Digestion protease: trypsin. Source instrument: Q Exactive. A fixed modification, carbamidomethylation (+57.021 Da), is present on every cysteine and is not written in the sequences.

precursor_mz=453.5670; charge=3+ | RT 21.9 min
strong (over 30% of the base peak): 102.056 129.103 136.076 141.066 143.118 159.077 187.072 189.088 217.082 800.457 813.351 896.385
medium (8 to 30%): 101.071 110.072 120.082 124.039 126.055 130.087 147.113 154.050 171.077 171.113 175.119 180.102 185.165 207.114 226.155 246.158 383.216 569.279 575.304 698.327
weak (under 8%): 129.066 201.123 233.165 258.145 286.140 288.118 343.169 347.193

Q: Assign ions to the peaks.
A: {"y1 +K": 147.113, "y3 +AE": 347.193, "y5 +EV": 575.304, "y7 +PK": 800.457, "b2 +SE": 217.082, "b3 +A": 288.118, "y1-H2O": 129.103, "y1-NH3": 130.087, "y2-H2O": 258.145, "a2": 189.088, "imm E": 102.056}

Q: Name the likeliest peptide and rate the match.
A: SEAVGDPKEVAEK
Certainty: high

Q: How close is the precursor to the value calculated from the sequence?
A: Theory gives m/z 453.5648; the error is then +4.9 ppm.